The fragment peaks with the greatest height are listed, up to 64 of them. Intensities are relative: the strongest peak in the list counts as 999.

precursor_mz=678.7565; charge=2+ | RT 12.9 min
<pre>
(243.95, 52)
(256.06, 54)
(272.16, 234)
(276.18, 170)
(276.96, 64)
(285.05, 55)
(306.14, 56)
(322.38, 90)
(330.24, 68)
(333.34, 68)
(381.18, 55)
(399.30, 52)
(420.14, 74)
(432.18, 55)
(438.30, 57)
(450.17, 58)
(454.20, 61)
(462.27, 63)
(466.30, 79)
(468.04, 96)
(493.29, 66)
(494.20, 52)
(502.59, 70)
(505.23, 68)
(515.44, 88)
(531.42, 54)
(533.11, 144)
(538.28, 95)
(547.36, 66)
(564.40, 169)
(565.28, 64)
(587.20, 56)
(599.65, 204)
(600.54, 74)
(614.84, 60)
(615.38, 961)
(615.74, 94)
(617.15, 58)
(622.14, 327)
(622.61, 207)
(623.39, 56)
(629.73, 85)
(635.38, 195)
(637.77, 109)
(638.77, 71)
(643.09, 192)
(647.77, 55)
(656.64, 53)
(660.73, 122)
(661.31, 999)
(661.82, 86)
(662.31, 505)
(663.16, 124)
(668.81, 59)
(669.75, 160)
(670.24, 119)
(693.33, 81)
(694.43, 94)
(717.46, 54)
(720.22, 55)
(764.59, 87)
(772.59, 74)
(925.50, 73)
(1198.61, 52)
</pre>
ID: SAGGC[+57.0215]C[+57.0215]AAC[+57.0215]GETR
Confidence: highly likely
Chemical formula: C48H81N19O21S3; Monoisotopic mass: 1355.5017 Da; Intensity explained: 15%; Cleavages seen: 7 of 12; Protein: Peptidylprolyl isomerase (AB1Y20_017017, A0AB34I9P9); Residues: 14-26; Order taken from the database: G3-C6, G10-E11, T12-R13
Interpreted peaks: 622.14 y5; 635.38 y12²⁺; 276.18 y2; 669.75 p-H2O²⁺; 764.59 y7; 693.33 y6; 462.27 y4; 717.46 b8-H2O; 1198.61 y11

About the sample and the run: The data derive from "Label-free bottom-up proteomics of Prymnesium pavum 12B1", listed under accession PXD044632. The sample comes from Prymnesium parvum. Recorded for this sample: strain: 12B1; material: lyophilized cell pellet; extract: tryptic peptides (urea/SDS lysate). The digest was prepared with trypsin. Run on Orbitrap Fusion, fragmented with CID. Low-resolution MS/MS; allow 0.5 m/z on fragment masses.